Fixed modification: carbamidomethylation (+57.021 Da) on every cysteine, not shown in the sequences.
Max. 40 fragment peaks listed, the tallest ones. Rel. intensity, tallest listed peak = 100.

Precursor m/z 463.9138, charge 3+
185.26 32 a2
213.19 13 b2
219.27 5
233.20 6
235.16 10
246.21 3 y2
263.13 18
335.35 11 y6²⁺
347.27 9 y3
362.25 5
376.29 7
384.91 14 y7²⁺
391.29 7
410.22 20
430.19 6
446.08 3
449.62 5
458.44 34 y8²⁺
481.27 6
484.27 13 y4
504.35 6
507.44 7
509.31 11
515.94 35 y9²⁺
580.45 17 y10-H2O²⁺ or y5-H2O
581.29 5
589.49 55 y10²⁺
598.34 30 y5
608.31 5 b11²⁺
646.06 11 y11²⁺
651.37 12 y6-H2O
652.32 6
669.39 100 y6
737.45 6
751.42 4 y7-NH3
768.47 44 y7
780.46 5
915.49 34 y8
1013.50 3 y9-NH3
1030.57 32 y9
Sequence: VLFDFVANHTAR (confidence 0.99)
Calculated monoisotopic mass: 1388.7201 Da | Intensity explained: 78% | Cleavages seen: 11 of 11 | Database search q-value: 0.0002 | Observed mass: 1388.720 Da | Residues whose order the peaks leave open: none

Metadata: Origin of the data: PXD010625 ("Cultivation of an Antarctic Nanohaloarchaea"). Conditions of this sample: run type: fraction series; organism: Candidatus Nanohaloarchaeum antarcticus with Halorubrum lacusprofundi (enrichment co-culture); material: cells (whole cell protein extract); extract: SDS-PAGE gel slice, in-gel trypsin digest; fraction: gel slice 95-175 kDa. For digestion, trypsin was used. Which instrument? Orbitrap Fusion Lumos. Fragment tolerance: 0.5 m/z.